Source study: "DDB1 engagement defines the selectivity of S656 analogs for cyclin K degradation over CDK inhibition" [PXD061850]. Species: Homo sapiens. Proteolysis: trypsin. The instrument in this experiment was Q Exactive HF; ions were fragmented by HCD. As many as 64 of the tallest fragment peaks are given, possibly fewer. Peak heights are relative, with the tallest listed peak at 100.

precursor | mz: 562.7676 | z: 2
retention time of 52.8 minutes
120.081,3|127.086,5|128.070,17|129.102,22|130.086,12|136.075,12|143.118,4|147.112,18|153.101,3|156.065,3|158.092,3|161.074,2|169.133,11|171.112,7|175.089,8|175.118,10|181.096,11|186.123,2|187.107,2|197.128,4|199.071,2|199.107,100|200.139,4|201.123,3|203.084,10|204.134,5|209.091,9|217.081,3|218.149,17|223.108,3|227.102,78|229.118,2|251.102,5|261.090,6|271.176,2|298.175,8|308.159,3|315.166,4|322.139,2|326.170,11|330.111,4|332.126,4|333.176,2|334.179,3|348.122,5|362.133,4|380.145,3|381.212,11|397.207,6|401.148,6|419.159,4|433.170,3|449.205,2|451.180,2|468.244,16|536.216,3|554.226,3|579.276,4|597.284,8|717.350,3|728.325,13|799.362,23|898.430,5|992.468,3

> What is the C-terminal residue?
K, that is, lysine.

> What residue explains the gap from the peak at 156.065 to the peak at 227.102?
Gap 71.037: alanine (A), residue mass 71.037.

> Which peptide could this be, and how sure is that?
  [Delta:H(2)C(2)]-EAVAMESYAK [90%]

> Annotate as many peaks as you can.
199.107 = a2, 227.102 = b2, 799.362 = y7, 129.102 = y1-H2O, 147.112 = y1, 218.149 = y2, 128.070 = a1, 468.244 = y4, 728.325 = y6, 130.086 = y1-NH3, 136.075 = Imm-Y, 381.212 = y3, 326.170 = b3, 203.084 = int(AM), 209.091 = b2-H2O, 298.175 = a3, 597.284 = y5, 175.089 = int(AM-CO), 171.112 = int(AV), 261.090 = int(ME), 397.207 = b4, 898.430 = y8, 251.102 = int(SY), 348.122 = int(MES), 143.118 = int(AV-CO), 330.111 = int(MES-H2O), 332.126 = int(AME), 362.133 = int(ESY-H2O), 419.159 = int(AMES), 200.139 = y2-H2O, 579.276 = y5-H2O, 223.108 = int(SY-CO), 308.159 = b3-H2O, 201.123 = y2-NH3, 380.145 = int(ESY), 217.081 = int(ES), 156.065 = b1, 322.139 = int(SYA), 451.180 = int(ESYA), 199.071 = int(ES-H2O)

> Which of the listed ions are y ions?
y1, y2, y3, y4, y5, y6, y7 and y8.

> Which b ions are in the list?
b1, b2, b3 and b4.

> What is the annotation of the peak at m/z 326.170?
The signal at m/z 326.170 corresponds to b3, namely the first 3 residues (EAV), charge 1+.

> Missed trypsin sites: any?
No.